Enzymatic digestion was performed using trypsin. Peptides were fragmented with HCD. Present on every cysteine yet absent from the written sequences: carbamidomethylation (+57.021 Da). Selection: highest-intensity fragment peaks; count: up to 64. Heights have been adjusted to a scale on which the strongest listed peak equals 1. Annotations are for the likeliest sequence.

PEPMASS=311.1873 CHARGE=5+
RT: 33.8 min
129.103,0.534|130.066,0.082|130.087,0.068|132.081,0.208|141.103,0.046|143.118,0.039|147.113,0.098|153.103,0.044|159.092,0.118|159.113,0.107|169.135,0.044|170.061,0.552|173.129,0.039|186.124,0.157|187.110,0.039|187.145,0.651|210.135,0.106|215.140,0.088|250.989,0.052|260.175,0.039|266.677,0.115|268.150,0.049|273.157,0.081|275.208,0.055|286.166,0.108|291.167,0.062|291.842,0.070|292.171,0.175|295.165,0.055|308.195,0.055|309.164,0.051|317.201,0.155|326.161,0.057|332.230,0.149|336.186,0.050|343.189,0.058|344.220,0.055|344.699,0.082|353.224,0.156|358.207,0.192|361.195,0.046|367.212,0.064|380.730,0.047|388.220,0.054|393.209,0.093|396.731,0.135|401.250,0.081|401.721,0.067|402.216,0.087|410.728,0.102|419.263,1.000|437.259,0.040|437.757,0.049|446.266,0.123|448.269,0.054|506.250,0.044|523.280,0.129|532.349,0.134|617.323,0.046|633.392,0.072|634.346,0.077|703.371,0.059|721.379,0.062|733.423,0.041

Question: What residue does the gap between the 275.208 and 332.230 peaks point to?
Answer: Gap 57.022: glycine (G), residue mass 57.021.

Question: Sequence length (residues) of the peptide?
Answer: Number of residues: 13.

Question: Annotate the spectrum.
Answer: 129.103 [y1-H2O], 130.087 [y1-NH3], 147.113 [y1], 159.092 [imm. W], 159.113 [VS-CO internal], 186.124 [GK internal], 187.110 [VS internal], 187.145 [TL-CO internal], 210.135 [y4++], 215.140 [TL internal], 266.677 [y5++], 273.157 [SGK internal], 275.208 [y2], 308.195 [y6-H2O++], 309.164 [b4-NH3++], 317.201 [y6++], 326.161 [b2-NH3], 332.230 [y3], 343.189 [b2], 358.207 [b5-H2O++], 367.212 [b5++], 401.250 [y4-H2O], 401.721 [b6-H2O++], 402.216 [b6-NH3++], 410.728 [b6++], 419.263 [y4], 448.269 [RYK internal], 506.250 [b3], 532.349 [y5], 617.323 [b4-NH3], 633.392 [y6], 634.346 [b4], 733.423 [b5]

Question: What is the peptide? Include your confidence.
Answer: WRYKVSVTLSGKK (very strong, 99%)

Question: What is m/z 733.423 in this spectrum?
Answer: Ion: b5. m/z: 733.423. Corresponds to the first 5 residues (WRYKV), charge 1+.

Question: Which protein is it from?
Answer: Pancreatic triacylglycerol lipase (PNLIP, P16233), residues 355 to 367.

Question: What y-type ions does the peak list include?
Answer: y1, y2, y3, y4, y5 and y6.